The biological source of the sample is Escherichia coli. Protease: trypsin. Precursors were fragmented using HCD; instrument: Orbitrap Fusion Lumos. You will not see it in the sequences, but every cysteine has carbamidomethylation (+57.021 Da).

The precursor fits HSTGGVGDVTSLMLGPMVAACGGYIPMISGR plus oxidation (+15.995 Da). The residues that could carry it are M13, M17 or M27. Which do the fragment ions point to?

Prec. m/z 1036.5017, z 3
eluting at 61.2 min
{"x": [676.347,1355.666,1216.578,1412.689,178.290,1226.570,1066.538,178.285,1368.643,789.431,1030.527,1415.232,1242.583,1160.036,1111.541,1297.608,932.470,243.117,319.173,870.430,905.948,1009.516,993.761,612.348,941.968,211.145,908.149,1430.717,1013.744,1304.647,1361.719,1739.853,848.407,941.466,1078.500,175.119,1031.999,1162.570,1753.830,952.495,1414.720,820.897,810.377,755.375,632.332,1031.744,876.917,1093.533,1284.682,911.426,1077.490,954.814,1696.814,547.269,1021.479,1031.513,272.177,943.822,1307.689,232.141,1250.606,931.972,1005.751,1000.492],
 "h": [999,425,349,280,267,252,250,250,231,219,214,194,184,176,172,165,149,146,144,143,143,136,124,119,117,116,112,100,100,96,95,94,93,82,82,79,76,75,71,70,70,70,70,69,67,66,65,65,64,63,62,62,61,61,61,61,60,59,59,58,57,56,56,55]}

y6 at 676.347, b25++ at 1216.578 and y11 at 1226.570 will fit M27 but will not fit M17. Localization to M27 is in line with y6 at 676.347, b25++ at 1216.578 and b14 at 1355.666; localization to M13 is not. M27 is the modified position, so the peptide reads HSTGGVGDVTSLMLGPMVAACGGYIPM[Oxidation]ISGR.

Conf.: 0.99
Explained peaks: 175.119: y1 | 211.145: internal IP | 232.141: y2 | 319.173: y3 | 547.269: b12-H2O++ | 612.348: y6-CH4SO | 676.347: y6 | 755.375: b16++ | 789.431: y7 | 810.377: b9 | 820.897: b17++ | 848.407: y16++ | 870.430: b18++ | 876.917: y17++ | 905.948: b19++ | 911.426: b10 | 941.466: b20++ | 941.968: b20++ isotope | 952.495: y8 | 1009.516: y9 | 1021.479: b21++ | 1066.538: y10 | 1078.500: b23++ | 1093.533: b12-H2O | 1111.541: b12 | 1160.036: b24++ | 1162.570: y11-CH4SO | 1216.578: b25++ | 1226.570: y11 | 1242.583: b13 | 1297.608: y12 | 1304.647: y13-CH4SO | 1355.666: b14 | 1368.643: y13 | 1412.689: b15 | 1739.853: b18